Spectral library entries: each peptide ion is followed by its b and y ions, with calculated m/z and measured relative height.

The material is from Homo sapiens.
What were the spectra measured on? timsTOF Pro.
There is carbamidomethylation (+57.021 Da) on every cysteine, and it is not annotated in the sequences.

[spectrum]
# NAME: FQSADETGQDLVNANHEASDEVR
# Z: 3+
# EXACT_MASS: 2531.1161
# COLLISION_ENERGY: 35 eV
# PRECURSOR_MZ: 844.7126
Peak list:
276.1343 | 32 "b2"
605.2889 | 59 "y5"
621.2789 | 82 "y11++"
678.2729 | 58 "b6"
727.3552 | 70 "y13++"
779.3206 | 51 "b7"
784.8686 | 41 "y14++"
805.3687 | 65 "y7"
836.3421 | 49 "b8"
877.4086 | 52 "y16++"
927.9325 | 72 "y17++"
928.9059 | 29 "b17++"
942.4276 | 33 "y8"
1049.9673 | 29 "y19++"
1056.4705 | 25 "y9"
1085.4858 | 6 "y20++"
1129.0018 | 73 "y21++"
1129.9752 | 100 "b21++"
1241.5505 | 50 "y11"
1568.7300 | 31 "y14"

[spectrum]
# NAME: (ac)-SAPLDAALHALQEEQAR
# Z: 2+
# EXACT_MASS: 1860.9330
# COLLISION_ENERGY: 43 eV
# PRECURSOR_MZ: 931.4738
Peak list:
411.2238 | 13 "b4"
503.2572 | 47 "y4"
597.2878 | 100 "b6"
632.2998 | 75 "y5"
668.3250 | 35 "b7"
760.3584 | 29 "y6"
873.4424 | 83 "y7"
918.4680 | 42 "b9"
944.4796 | 36 "y8"
989.5051 | 65 "b10"
1081.5385 | 39 "y9"
1102.5891 | 50 "b11"
1194.6226 | 42 "y10"

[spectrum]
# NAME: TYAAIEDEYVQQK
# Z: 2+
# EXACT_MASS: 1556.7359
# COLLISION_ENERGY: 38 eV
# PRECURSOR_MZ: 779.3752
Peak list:
265.1183 | 100 "b2"
275.1714 | 43 "y2"
336.1554 | 64 "b3"
403.2299 | 65 "y3"
407.1925 | 69 "b4"
502.2984 | 80 "y4"
520.2766 | 68 "b5"
665.3617 | 80 "y5"
794.4043 | 36 "y6"
909.4312 | 52 "y7"
1038.4739 | 61 "y8"
1151.5579 | 47 "y9"
1155.5205 | 53 "b10"
1293.6321 | 79 "y11"

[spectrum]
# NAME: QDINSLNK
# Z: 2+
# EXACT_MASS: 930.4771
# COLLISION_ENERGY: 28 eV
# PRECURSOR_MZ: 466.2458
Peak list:
244.0928 | 59 "b2"
261.1557 | 56 "y2"
357.1768 | 46 "b3"
374.2398 | 49 "y3"
461.2718 | 64 "y4"
575.3148 | 58 "y5"
671.3359 | 46 "b6"
688.3988 | 100 "y6"
785.3788 | 36 "b7"
803.4258 | 43 "y7"